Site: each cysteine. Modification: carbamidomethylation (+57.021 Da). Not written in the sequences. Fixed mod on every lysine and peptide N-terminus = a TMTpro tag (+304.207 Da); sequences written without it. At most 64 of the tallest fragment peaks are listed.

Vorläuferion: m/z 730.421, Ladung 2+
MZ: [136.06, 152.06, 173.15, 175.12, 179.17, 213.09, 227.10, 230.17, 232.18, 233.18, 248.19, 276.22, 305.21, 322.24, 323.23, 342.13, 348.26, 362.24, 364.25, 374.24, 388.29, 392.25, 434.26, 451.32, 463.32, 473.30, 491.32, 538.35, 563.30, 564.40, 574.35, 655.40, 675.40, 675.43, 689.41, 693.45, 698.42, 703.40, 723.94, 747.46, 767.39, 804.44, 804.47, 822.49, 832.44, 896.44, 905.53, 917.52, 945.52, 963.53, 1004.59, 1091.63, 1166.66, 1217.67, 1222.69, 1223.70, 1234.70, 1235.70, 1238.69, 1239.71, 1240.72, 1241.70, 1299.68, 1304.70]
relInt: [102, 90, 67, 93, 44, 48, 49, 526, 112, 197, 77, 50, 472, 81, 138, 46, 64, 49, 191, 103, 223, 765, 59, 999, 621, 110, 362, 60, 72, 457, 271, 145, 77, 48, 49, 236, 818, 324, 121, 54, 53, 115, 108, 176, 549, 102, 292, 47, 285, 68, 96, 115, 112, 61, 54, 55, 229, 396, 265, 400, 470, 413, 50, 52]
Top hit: SVM[Oxidation]EELK
Estimated confidence: 99%
Mods: oxidation on M3; Theoretical neutral mass: 1458.8249 Da; Matched intensity: 56%; Bonds covered: 6 of 6; Residues whose order the peaks leave open: none
What each peak is: 305.21 -> tag ion, 364.25 -> a1, 392.25 -> b1, 451.32 -> y1, 463.32 -> a2, 473.30 -> b2-H2O, 491.32 -> b2, 564.40 -> y2, 574.35 -> b3-CH4SO, 675.43 -> y3-H2O, 693.45 -> y3, 698.42 -> precursor-CH4SO++, 703.40 -> b4-CH4SO, 767.39 -> b4, 804.47 -> y4-H2O, 822.49 -> y4, 832.44 -> b5-CH4SO, 896.44 -> b5, 905.53 -> y5-CH4SO, 945.52 -> b6-CH4SO, 1004.59 -> y6-CH4SO

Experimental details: The sample was taken from Mus musculus. The sample was digested using trypsin. The measurements used Q Exactive HF as the mass spectrometer and HCD for fragmentation.